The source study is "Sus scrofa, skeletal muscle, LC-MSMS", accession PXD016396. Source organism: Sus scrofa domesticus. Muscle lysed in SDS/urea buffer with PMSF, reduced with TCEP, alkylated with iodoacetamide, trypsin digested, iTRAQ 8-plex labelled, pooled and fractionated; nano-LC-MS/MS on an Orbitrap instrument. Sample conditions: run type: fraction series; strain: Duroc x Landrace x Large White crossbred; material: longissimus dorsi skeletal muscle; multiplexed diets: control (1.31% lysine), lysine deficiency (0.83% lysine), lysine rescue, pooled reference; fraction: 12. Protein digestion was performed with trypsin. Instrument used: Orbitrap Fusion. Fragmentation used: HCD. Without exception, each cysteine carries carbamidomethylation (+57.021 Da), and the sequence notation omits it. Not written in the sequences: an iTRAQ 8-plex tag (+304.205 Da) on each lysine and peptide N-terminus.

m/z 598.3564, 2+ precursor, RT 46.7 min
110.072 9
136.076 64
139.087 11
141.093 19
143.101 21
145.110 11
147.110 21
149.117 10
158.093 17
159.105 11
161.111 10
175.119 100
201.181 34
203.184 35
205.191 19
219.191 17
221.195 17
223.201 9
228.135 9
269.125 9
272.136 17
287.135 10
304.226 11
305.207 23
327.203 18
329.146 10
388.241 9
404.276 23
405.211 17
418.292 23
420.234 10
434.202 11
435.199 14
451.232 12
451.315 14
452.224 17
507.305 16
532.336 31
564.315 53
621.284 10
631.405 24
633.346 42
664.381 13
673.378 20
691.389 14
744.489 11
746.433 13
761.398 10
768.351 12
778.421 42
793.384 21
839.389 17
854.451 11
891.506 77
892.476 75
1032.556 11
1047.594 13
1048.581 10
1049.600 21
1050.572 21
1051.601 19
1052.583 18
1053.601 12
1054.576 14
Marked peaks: 175.119 y1 +R; 452.224 y3 +YN; 664.381 y5 +VL; 778.421 y6 +N; 418.292 b1 +I; 532.336 b2 +N; 631.405 b3 +V; 744.489 b4 +L; 158.093 y1-17; 272.136 y2-17; 435.199 y3-17; 761.398 y6-17; 327.203 int. NVL; 136.076 immonium Y
ID: INVLYNR (prob. 95%)
Intensity explained: 30%
Bond coverage: 5 of 6
Organism: Sus scrofa
Peptide ends: one end was not made by the enzyme
Order taken from the database: Y5-N6